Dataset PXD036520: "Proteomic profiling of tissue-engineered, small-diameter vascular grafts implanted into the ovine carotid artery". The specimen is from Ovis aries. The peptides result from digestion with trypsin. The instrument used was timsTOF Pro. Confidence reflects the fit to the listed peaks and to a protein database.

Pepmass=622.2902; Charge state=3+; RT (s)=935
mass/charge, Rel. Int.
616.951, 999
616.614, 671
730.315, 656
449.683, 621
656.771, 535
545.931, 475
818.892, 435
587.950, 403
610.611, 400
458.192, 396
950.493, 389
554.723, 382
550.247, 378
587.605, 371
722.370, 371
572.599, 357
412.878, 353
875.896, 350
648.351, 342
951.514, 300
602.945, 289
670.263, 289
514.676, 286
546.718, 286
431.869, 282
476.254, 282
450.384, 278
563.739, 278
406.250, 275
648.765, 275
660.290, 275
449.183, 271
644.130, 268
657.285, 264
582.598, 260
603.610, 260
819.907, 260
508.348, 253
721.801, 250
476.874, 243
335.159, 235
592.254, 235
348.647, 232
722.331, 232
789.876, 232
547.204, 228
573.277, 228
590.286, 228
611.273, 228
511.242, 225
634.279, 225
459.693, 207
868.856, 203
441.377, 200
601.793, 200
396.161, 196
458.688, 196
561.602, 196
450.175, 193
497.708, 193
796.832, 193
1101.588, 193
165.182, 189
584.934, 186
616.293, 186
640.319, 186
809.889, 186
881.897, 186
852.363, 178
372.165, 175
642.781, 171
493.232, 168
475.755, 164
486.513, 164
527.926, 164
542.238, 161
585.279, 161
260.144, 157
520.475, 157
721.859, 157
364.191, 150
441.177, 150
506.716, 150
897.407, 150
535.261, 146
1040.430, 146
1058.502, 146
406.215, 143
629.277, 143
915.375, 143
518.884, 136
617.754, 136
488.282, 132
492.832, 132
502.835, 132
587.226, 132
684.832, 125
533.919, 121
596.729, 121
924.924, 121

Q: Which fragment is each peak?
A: 406.25 -> y(3) +MKK | 950.49 -> y(7) | 475.76 -> y(7)(2+) | 789.88 -> y(12)(2+) | 545.93 -> y(13)(3+) +G | 587.23 -> b(5) | 372.17 -> b(6)(2+) +R | 915.38 -> b(8) +GD | 458.19 -> b(8)(2+) | 506.72 -> b(9)(2+) +P | 563.74 -> b(10)(2+) +N | 656.77 -> b(11)(2+) +W | 730.32 -> b(12)(2+) +F | 722.37 -> y(5)-NH3 | 809.89 -> y(13)-NH3(2+) | 449.18 -> b(8)-H2O(2+) | 449.68 -> b(8)-NH3(2+) | 497.71 -> b(9)-H2O(2+) | 721.80 -> b(12)-NH3(2+) | 616.29 -> prec-H2O(3+) | 616.61 -> prec-NH3(3+) | 616.95 -> prec-NH3(3+) 13C

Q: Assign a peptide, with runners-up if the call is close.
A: NDGHYRGDPNWFMKK, probability 99%